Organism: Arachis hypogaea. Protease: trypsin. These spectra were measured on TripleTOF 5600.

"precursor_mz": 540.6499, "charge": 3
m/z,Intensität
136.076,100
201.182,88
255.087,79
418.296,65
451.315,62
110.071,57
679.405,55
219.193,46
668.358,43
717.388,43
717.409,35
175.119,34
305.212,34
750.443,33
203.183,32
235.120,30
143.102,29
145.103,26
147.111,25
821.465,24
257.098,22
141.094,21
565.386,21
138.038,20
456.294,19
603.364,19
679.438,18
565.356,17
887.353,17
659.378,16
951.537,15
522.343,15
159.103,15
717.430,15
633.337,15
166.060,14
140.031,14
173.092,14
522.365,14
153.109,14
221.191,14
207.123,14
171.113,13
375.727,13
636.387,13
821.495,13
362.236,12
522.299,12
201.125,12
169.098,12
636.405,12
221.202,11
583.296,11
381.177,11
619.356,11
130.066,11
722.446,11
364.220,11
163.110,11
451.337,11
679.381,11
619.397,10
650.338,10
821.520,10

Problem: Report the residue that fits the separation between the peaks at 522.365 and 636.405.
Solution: The gap comes to 114.040. The residue that fits is asparagine (N), residue mass 114.043.

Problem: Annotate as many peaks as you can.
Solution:
y1: 451.315
y2: 522.365
y3: 636.405
b1: 418.296
b2: 565.356
b3: 679.405
b4: 750.443
b5: 821.495
a4: 722.446
imm. Y: 136.076
intact tag: 305.212

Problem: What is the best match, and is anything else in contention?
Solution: [+304.2054]-LFNAAYNAK[+304.2054] 99%

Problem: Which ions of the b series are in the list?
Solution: b1, b2, b3, b4 and b5.